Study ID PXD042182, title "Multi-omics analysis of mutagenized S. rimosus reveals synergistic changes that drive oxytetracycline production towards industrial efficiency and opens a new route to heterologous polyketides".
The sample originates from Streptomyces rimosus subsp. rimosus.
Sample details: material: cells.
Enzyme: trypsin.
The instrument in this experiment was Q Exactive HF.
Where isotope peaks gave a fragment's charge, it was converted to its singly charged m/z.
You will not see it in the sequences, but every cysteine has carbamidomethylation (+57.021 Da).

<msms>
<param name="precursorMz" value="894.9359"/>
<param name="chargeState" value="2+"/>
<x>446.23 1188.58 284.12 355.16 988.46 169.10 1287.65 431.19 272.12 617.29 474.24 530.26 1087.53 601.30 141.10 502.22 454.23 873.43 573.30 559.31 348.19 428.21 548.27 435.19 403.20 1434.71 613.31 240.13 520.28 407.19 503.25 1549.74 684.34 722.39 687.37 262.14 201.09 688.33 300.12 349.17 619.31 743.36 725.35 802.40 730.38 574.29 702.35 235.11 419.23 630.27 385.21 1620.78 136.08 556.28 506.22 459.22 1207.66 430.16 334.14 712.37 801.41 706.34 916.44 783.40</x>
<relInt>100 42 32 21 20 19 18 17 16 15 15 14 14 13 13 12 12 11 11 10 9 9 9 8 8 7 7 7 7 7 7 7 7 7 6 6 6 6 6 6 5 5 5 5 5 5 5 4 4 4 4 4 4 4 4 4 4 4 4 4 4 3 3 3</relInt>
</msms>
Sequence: APADFVTVDADQIPSDK
Reliability: 99%
Runners-up: none
Molecular formula: C78H121N19O29
Share of listed intensity explained: 70%
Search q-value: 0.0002
Neutral mass: 1787.857 Da
Order not shown by the fragments: A1-P2, D16-K17
Fragment assignments:
ion	m/z
a2	141.10
b2	169.10
b3	240.13
y2	262.14
internal PAD	284.12
internal PSD	300.12
internal ADF	334.14
internal FVT	348.19
y3	349.17
b4	355.16
y4-H2O	428.21
internal DADQ	430.16
internal PADF	431.19
y4	446.23
internal DQIP	454.23
internal PADFV	530.26
y5	559.31
a6	573.30
b6	601.30
b7-H2O	684.34
y6	687.37
b7	702.35
b8-H2O	783.40
b8	801.41
y7	802.40
y8	873.43
b9	916.44
y9	988.46
y10	1087.53
y11	1188.58
y12	1287.65
y13	1434.71
y14	1549.74
y15	1620.78